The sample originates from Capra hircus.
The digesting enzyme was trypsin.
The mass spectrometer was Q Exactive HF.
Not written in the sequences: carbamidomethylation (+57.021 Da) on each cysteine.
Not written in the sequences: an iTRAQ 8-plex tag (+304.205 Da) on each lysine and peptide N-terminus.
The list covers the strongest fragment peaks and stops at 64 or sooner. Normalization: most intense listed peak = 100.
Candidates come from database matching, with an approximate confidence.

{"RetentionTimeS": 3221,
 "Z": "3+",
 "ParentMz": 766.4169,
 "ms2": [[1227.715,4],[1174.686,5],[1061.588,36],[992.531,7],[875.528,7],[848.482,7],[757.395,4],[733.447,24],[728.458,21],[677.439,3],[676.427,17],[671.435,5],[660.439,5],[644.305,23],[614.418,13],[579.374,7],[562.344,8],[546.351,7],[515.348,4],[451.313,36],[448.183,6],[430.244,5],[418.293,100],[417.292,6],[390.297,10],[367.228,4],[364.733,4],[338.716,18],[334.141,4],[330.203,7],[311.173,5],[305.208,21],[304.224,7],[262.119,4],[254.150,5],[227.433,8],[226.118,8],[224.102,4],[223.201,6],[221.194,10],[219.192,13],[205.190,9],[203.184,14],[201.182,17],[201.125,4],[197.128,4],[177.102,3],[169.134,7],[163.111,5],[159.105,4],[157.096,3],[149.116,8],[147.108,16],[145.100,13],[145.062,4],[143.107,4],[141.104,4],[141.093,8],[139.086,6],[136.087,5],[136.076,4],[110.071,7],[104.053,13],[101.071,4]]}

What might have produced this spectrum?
{"LPVGGFADLMGSN[+0.9840]GPQK": 0.99}

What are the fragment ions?
451.313 -> y1+, 579.374 -> y2+, 676.427 -> y3+, 338.716 -> y3++, 733.447 -> y4+, 367.228 -> y4++, 848.482 -> y5+, 992.531 -> y7+, 418.293 -> b1+, 515.348 -> b2+, 614.418 -> b3+, 671.435 -> b4+, 728.458 -> b5+, 875.528 -> b6+, 1061.588 -> b8+, 1174.686 -> b9+, 562.344 -> y2-NH3+, 330.203 -> y3-NH3++, 390.297 -> a1+, 145.062 -> int. GS, 157.096 -> int. VG, 169.134 -> int. PV-CO, 197.128 -> int. PV, 226.118 -> int. PQ, 254.150 -> int. PVG, 262.119 -> int. GGF, 334.141 -> int. FAD, 101.071 -> imm. Q, 104.053 -> imm. M